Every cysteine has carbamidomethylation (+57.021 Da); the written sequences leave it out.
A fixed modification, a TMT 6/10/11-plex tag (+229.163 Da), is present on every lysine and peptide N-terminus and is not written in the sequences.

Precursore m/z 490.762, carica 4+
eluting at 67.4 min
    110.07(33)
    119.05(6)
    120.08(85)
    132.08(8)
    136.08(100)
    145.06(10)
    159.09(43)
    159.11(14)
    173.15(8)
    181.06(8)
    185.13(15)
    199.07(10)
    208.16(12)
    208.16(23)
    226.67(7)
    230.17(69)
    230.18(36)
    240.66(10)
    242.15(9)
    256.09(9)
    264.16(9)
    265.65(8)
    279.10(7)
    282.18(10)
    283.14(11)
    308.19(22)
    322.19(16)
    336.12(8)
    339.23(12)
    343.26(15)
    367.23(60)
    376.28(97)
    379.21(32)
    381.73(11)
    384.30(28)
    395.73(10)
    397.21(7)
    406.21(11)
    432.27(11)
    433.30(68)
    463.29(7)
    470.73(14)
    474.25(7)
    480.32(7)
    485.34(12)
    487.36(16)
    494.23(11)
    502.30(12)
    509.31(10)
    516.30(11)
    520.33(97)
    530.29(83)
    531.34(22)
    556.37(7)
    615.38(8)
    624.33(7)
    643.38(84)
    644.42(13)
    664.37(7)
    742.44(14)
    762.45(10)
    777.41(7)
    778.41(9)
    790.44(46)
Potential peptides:
1) HYLFYDGESVSGK | very high, 99%
Modifications: only the fixed ones; Formula: C85[13C]8H136N18[15N]2O26; Matched intensity: 62%; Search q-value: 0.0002; Protein's organism: Homo sapiens; Neutral mass: 1959.019 Da; Order not fixed by the main ion series: Y5-V10
Identified fragments: 136.08 is imm Y, 376.28 is y1, 520.33 is y3, 120.08 is imm F, 643.38 is b3, 530.29 is b2, 230.17 is tag ion, 433.30 is y2, 367.23 is b1, 790.44 is b4, 110.07 is imm H, 322.19 is b3++, 339.23 is a1, 502.30 is a2, 145.06 is int. SG, 762.45 is a4, 395.73 is b4++, 615.38 is a3, 265.65 is b2++, 336.12 is int. YDG, 279.10 is int. YD

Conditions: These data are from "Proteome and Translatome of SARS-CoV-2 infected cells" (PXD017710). The material is from Homo sapiens. Methanol/chloroform precipitation, urea lysis, LysC/trypsin digestion, C18 SepPak desalting, TMT labelling, pooling, high-pH reversed-phase fractionation (8 fractions); Q Exactive HF. The digesting enzyme was trypsin. Spectra from Q Exactive HF, fragmentation method HCD.